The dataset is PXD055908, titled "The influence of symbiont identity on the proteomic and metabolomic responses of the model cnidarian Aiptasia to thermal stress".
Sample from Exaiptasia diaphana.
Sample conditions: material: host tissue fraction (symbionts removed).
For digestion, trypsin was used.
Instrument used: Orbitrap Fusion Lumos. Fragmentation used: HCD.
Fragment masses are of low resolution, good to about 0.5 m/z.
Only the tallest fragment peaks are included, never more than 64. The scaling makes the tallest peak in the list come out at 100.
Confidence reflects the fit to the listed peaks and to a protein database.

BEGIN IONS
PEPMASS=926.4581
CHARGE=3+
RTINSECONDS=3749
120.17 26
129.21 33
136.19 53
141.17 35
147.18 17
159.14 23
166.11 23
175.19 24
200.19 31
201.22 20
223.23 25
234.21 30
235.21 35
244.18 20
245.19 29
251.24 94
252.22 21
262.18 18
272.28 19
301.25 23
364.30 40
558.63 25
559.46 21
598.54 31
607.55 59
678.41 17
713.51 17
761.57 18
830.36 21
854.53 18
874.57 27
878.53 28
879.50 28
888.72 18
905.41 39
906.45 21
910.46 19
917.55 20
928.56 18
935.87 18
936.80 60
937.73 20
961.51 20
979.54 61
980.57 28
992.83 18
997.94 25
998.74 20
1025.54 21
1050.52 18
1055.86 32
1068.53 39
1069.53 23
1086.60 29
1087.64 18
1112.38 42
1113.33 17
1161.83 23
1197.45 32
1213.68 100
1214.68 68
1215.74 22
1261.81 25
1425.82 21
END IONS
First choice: LHIN[Deamidated]GVQFDVNNPDPHTSLNEFIR
ID confidence: more likely than not, 75%
Lower-ranked matches: LHINGVQ[Deamidated]FDVNNPDPHTSLNEFIR, less likely, 10%; other, less likely, 15%
Fragment assignments (first sequence): 175.19 y1; 678.41 y5; 878.53 y7; 979.54 y8; 1213.68 y10; 607.55 y10++; 1425.82 y12; 713.51 y12++; 251.24 b2; 364.30 b3; 910.46 b8; 1025.54 b9; 1050.52 b19++; 961.51 y8-H2O; 223.23 a2; 120.17 imm(F); 980.57 y8 isotope; 1214.68 y10 isotope